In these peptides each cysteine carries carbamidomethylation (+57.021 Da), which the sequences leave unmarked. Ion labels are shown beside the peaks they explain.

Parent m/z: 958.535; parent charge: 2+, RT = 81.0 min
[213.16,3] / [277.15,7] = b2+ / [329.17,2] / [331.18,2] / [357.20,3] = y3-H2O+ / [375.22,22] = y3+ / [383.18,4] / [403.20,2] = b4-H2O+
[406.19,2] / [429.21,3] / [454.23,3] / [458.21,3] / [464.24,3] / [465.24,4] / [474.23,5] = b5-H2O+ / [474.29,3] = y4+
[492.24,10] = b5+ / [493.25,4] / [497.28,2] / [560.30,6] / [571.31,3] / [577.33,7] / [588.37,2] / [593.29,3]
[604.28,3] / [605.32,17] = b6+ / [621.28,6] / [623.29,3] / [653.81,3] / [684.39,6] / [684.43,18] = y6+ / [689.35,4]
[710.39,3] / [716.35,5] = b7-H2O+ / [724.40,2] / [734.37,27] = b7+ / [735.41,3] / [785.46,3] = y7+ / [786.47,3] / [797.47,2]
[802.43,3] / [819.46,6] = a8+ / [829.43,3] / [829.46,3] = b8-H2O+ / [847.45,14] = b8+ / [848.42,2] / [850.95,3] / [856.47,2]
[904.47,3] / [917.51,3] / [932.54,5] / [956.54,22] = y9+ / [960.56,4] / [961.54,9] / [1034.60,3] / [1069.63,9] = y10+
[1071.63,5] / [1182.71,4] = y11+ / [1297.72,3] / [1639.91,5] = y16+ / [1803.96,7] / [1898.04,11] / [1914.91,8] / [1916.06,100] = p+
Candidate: IYGSALELIGNTPLVEVK [0.99]
Formula: C88H146N20O27
Calculated mass: 1915.0666 Da
Explained intensity: 63%
Measured neutral mass: 1915.055 Da

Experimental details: The peptides result from digestion with trypsin.